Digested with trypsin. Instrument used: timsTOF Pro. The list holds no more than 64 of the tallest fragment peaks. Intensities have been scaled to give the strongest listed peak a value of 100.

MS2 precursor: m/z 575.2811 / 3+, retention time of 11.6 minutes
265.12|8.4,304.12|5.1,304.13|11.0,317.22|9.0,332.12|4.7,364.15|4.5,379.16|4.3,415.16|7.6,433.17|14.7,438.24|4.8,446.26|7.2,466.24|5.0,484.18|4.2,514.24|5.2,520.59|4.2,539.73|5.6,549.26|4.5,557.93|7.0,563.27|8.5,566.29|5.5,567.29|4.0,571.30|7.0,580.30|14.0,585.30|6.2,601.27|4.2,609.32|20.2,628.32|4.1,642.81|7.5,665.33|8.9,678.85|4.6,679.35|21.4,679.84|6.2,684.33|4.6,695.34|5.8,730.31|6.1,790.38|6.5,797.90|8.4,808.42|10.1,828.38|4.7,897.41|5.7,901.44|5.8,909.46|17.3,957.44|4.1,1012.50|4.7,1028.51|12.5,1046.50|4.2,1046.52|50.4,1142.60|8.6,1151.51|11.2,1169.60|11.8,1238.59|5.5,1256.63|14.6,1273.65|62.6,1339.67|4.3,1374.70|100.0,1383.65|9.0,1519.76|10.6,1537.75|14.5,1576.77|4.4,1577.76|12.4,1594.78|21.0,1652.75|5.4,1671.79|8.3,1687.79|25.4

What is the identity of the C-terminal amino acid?
It is lysine (K).

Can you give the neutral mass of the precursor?
Neutral mass = 3 × (m/z − 1.00728) = 1722.821 Da.

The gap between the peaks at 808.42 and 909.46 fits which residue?
Delta = 101.04; match: threonine (T) (residue mass 101.05).

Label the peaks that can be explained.
YT internal (265.12), y3 (317.22), b3-H2O (332.12), AYE internal (364.15), YTN internal (379.16), b4-H2O (433.17), y4 (446.26), TNIH internal (466.24), y10-H2O++ (571.30), y10++ (580.30), y5 (609.32), y11-H2O++ (628.32), y12-H2O++ (678.85), y14++ (797.90), y7 (808.42), y8 (909.46), y9-H2O (1028.51), y9 (1046.52), y11-NH3 (1256.63), y11 (1273.65), y12 (1374.70), y13-H2O (1519.76), y13 (1537.75), y14-H2O (1576.77), y14-NH3 (1577.76), y14 (1594.78)

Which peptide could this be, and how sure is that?
EGYTNIHTQAYEVAK
Reliability: 99%

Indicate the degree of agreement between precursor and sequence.
The calculated m/z comes out at 575.2810, for an error of +0.1 ppm.

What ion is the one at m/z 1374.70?
The ion observed at m/z 1374.70 is y12. It represents the last 12 residues (TNIHTQAYEVAK), charge 1+.